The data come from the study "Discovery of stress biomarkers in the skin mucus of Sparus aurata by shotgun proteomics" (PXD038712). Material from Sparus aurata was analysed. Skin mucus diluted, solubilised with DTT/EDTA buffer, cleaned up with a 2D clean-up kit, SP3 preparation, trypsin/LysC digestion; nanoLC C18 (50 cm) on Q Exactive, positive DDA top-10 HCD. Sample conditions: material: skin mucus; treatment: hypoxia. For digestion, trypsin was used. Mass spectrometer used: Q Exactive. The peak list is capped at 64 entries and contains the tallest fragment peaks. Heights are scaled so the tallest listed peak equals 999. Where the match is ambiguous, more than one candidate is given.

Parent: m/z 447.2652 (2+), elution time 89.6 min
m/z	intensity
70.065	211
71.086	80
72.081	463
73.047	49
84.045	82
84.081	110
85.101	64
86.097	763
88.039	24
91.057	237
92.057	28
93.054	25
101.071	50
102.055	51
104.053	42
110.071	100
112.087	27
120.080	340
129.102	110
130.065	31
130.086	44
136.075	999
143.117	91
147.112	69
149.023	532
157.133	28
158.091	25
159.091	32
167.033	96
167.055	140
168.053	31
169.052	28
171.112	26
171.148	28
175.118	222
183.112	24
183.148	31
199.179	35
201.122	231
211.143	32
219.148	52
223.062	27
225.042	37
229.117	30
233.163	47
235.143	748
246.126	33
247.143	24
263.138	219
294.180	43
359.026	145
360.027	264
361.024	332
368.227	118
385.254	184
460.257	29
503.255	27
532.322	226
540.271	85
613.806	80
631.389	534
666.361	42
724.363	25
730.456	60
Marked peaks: y1 at 175.118, y3 at 385.254, y4 at 532.322, y5 at 631.389, y6 at 730.456, b2 at 263.138, y1-NH3 at 158.091, y3-NH3 at 368.227, a2 at 235.143, internal-PL-CO at 183.148, internal-PL at 211.143, internal-VF-CO at 219.148, internal-VF at 247.143, imm P at 70.065, imm V at 72.081, imm L/I at 86.097, imm R-NH3 at 112.087, imm F at 120.080, imm Y at 136.075
Call: YVVFPLR
ID confidence: 0.99
Close rivals: none found
PTMs: none
Chemical formula: C45H68N10O9
Share of listed intensity explained: 58%
Bonds covered: 5 of 6
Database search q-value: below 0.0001
Protein match: Tyrosine--tRNA ligase (YARS1, A0A671U9R7)
Residues: 298-304
Protein's organism: Sparus aurata